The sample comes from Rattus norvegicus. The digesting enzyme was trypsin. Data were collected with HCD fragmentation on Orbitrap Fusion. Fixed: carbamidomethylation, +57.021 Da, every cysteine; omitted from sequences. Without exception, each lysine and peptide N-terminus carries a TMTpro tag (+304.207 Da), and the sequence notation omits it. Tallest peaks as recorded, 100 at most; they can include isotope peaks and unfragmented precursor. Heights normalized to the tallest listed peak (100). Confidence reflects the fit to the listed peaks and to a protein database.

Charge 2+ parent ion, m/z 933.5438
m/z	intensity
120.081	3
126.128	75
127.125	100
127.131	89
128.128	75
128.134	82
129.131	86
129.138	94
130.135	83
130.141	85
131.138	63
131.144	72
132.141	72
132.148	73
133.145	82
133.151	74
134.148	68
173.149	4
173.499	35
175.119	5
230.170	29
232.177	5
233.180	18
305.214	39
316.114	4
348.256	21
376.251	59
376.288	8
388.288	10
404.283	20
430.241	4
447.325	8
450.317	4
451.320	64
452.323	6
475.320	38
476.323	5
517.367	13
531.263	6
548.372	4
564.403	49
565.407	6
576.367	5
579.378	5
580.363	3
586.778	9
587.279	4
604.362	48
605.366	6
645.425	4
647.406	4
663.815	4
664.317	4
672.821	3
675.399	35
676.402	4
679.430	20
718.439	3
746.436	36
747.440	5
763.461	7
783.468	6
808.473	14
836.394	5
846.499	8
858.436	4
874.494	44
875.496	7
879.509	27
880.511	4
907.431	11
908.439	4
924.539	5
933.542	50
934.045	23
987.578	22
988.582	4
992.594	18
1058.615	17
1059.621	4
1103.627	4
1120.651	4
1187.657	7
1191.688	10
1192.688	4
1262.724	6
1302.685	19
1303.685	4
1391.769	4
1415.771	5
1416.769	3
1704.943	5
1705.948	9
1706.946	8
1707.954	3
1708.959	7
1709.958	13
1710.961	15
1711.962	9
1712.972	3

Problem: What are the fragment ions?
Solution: 451.320 is y(1) +K; 564.403 is y(2) +L; 679.430 is y(3) +D; 808.473 is y(4) +E; 879.509 is y(5) +A; 992.594 is y(6) +L; 1120.651 is y(7) +Q; 1191.688 is y(8) +A; 1262.724 is y(9) +A; 1391.769 is y(10) +E; 376.251 is b(1) +A; 475.320 is b(2) +V; 604.362 is b(3) +E; 675.399 is b(4) +A; 746.436 is b(5) +A; 874.494 is b(6) +Q; 987.578 is b(7) +L; 1058.615 is b(8) +A; 1187.657 is b(9) +E; 1302.685 is b(10) +D; 1415.771 is b(11) +L; 1103.627 is y(7)-NH3; 348.256 is a(1); 447.325 is a(2); 576.367 is a(3); 647.406 is a(4); 718.439 is a(5); 846.499 is a(6); 924.539 is parent-H2O++; 933.542 is parent++; 316.114 is internal AED; 305.214 is whole tag; 126.128 is tag reporter; 127.125 is tag reporter; 127.131 is tag reporter; 128.128 is tag reporter; 128.134 is tag reporter; 129.131 is tag reporter; 129.138 is tag reporter; 130.135 is tag reporter; 130.141 is tag reporter; 131.138 is tag reporter; 131.144 is tag reporter; 132.141 is tag reporter; 132.148 is tag reporter; 133.145 is tag reporter; 133.151 is tag reporter; 134.148 is tag reporter; 452.323 is y(1) 13C; 476.323 is b(2) 13C; 565.407 is y(2) 13C; 605.366 is b(3) 13C; 676.402 is b(4) 13C; 747.440 is b(5) 13C; 875.496 is b(6) 13C; 880.511 is y(5) 13C; 934.045 is parent++ 13C; 988.582 is b(7) 13C; 1059.621 is b(8) 13C; 1192.688 is y(8) 13C; 1303.685 is b(10) 13C; 1416.769 is b(11) 13C

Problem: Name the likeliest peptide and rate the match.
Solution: AVEAAQLAEDLK
Confidence: confident, 99%
Next best: n/a

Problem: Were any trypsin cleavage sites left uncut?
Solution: No, none.